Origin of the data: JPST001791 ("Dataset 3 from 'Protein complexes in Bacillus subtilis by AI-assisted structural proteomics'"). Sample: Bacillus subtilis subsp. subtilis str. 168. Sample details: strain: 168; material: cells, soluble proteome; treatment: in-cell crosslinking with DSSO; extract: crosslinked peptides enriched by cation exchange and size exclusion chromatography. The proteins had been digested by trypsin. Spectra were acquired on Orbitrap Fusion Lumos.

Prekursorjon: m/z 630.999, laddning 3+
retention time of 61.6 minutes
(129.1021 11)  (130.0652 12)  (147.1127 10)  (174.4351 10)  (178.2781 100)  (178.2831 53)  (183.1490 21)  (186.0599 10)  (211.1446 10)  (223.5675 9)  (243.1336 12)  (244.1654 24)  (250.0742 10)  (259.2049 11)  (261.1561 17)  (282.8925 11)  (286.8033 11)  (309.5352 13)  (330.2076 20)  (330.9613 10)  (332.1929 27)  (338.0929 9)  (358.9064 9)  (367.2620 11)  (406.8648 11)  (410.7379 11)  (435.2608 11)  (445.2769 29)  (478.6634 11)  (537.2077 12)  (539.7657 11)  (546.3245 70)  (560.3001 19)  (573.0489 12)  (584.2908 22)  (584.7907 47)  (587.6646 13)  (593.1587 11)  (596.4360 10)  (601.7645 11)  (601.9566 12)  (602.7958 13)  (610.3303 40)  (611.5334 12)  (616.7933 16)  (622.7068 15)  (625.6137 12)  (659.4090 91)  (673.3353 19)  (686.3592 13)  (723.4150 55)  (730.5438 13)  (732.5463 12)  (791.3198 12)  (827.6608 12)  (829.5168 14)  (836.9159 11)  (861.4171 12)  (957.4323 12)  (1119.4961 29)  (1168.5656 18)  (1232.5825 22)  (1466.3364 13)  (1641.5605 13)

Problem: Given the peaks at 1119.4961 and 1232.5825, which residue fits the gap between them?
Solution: The spacing of 113.0864 matches leucine or isoleucine (L/I), whose residue mass is 113.0841.

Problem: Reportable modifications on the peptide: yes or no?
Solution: None to report.

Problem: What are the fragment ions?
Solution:
129.10	y1-H2O
147.11	y1
261.16	y3
330.21	y7 2+
332.19	y4
445.28	y5
546.32	y6
610.33	y13 2+
616.79	b11 2+
659.41	y7
673.34	b12 2+
829.52	y9
957.43	b8-H2O
1119.50	b10
1232.58	b11

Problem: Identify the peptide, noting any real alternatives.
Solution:
1) KDEIWTSDSGLITIAGGK 99%